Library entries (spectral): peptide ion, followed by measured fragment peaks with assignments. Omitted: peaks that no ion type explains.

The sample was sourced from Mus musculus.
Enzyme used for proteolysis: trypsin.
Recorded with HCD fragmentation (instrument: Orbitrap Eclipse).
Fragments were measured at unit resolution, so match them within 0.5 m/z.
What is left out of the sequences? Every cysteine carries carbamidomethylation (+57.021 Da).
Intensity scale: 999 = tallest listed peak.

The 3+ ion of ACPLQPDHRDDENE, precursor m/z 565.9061
204.04 152 a2
215.08 180 b2-NH3
232.10 274 b2
506.17 30 y4
553.23 25 b5-NH3
563.73 80 y9^2
619.18 336 y10-H2O^2 or y10-NH3^2
684.51 54 y11^2
733.03 999 y12^2
914.36 170 y7
915.34 71 y7 isotope
1029.38 24 y8
Match probability: 99%

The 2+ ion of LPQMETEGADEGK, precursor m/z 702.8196
183.12 98 a2
186.04 24 y2-H2O
204.17 99 y2
211.15 71 b2
315.20 41 y3-H2O
333.11 92 y3
339.10 53 b3
448.22 40 y4
470.21 39 b4
576.24 121 y6
599.31 60 b5
646.30 999 y12^2
682.36 22 b6-H2O
693.93 107 precursor-H2O^2
705.30 67 y7
706.21 19 y7 isotope
806.31 189 y8
829.27 26 b7
917.46 40 y9-H2O
935.40 235 y9
1048.49 22 y10-H2O
1066.48 394 y10
1067.42 29 y10 isotope
1072.43 42 b10
Match probability: 99%

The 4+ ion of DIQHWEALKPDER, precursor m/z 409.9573
201.14 999 a2
229.26 62 b2
258.71 286 y4^2
304.12 632 y2
322.81 162 y5^2
379.23 58 y6^2
401.15 135 y3-H2O or b10-H2O^3
414.94 212 y7^2
419.20 105 y3
427.79 143 y10^3
499.18 51 y4-NH3
516.22 831 y4
517.32 158 y4 isotope
572.08 102 y9^2
644.19 91 y5
957.56 47 y8
Match probability: 99%